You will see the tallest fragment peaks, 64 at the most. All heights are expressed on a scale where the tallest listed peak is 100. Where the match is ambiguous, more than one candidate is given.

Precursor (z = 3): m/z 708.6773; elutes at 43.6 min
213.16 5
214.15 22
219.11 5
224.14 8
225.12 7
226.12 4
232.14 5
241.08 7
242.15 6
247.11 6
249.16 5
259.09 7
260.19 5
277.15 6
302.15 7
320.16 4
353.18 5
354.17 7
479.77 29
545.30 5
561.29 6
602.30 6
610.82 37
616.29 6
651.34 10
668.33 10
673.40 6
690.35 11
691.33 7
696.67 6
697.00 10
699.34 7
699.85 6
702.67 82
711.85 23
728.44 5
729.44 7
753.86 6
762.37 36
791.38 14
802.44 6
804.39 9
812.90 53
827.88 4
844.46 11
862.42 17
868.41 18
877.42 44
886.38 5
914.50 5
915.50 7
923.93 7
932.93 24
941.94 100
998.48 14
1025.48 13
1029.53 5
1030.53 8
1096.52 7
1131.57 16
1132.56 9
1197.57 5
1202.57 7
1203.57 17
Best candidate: QIEETTSDFDREKLQER (99%)
PTMs: none | Molecular formula: C88H142N26O35 | Calculated monoisotopic mass: 2123.0131 Da | Precursor mass error: -1.4 ppm | Intensity explained: 67% | Cleavages seen: 12 of 16 | Observed mass: 2123.010 Da | Order not shown by the fragments: F9-D10, L14-R17
Peak annotations:
a2	214.15
b2-H2O	224.14
b2-NH3	225.12
internal EE-H2O	241.08
b2	242.15
internal EE	259.09
b3-H2O	353.18
b3-NH3	354.17
y7(2+)	479.77
y4	545.30
y9-NH3(2+)	602.30
y9(2+)	610.82
y10(2+)	668.33
y5	673.40
p-H2O(3+)	702.67
y11(2+)	711.85
y12-NH3(2+)	753.86
y12(2+)	762.37
y6	802.44
y13-NH3(2+)	804.39
y13(2+)	812.90
y14-H2O(2+)	868.41
y14(2+)	877.42
b8-H2O	886.38
y15-H2O(2+)	932.93
y15(2+)	941.94
y16(2+)	998.48

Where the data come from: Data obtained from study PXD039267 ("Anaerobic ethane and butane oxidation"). Recorded for this sample: organism: enrichment culture dominated by Candidatus Alkanivorans nitratireducens; material: enrichment culture cells; treatment: butane and nitrate; time: Phase 2 (nitrite reduction after nitrate depletion); setting: anaerobic bioreactor. Cleavage enzyme: trypsin. Instrument: Q Exactive (fragmentation by HCD).